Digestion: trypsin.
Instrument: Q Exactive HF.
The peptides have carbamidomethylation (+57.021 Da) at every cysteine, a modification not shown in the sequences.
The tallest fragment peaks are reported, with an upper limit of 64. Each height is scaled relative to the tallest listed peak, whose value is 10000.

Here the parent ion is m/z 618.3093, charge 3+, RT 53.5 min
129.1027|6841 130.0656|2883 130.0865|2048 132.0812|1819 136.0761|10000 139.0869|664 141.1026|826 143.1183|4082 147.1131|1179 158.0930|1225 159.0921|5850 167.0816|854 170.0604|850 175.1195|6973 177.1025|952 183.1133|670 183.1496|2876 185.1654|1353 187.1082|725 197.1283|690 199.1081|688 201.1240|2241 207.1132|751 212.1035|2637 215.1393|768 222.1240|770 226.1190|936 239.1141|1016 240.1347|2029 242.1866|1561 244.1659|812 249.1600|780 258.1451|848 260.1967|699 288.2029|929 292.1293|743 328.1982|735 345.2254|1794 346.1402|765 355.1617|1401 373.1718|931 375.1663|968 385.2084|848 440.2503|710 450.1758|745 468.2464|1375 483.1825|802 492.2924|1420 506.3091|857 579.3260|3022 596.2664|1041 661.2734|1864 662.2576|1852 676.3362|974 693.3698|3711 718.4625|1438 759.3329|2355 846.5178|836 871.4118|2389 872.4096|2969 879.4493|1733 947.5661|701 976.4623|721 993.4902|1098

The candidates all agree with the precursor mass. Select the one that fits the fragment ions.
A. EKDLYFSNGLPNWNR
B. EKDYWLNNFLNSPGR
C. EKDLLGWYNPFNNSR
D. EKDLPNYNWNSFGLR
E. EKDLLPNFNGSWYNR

Choose D, EKDLPNYNWNSFGLR. How many b and y ions match? 3 for A, 3 for B, 3 for C, 10 for D and 3 for E.

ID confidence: 99%
Annotated peaks: {"imm Y": 136.08, "y1-17": 158.09, "imm W": 159.09, "y1": 175.12, "internal-PN": 212.10, "b2-18": 240.13, "b2": 258.15, "y2": 288.20, "internal-SFG": 292.13, "y3-17": 328.20, "y3": 345.23, "b3-18": 355.16, "b3": 373.17, "internal-PNY": 375.17, "b4-18": 468.25, "y4": 492.29, "y5": 579.33, "y6-17": 676.34, "y6": 693.37, "y7": 879.45, "y8-17": 976.46, "y8": 993.49}